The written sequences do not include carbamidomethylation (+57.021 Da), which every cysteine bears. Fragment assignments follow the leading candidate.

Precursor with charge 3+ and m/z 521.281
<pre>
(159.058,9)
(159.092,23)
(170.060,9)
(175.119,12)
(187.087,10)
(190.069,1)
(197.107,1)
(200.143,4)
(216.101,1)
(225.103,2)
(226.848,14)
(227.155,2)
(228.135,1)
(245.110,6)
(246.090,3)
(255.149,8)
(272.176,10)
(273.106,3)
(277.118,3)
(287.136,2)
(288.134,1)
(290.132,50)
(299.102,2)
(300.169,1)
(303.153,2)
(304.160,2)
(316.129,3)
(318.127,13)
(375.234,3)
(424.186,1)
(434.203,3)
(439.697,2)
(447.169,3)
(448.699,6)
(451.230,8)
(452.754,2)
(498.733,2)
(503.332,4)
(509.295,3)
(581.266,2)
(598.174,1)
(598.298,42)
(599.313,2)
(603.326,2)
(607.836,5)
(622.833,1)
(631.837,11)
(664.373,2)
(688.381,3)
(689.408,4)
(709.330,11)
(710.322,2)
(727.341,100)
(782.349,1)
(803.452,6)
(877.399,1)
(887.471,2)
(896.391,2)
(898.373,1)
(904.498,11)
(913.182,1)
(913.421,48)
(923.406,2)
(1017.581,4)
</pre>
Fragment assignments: y1 175.119, y3 375.234, y4 503.332, y5 689.408, y6 803.452, y7 904.498, y7(2+) 452.754, y8 1017.581, y8(2+) 509.295, y10(2+) 603.326, y11(2+) 631.837, y12(2+) 688.381, b2 300.169, y7-NH3 887.471, y11-H2O(2+) 622.833, a2 272.176, immonium W 159.092
Interpretation: WLGGMLTNWKTVR (firm)
PTMs: none
Chemical formula: C72H112N20O17S
Explained intensity: 20%
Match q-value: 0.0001
Organism: Escherichia coli
Measured neutral mass: 1560.821 Da
Residues whose order the peaks leave open: G4-M5, T11-V12

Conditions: Species: Escherichia coli. Experimental condition: material: cells. Peptides were generated by digestion with trypsin. MS2 fragmentation method: HCD.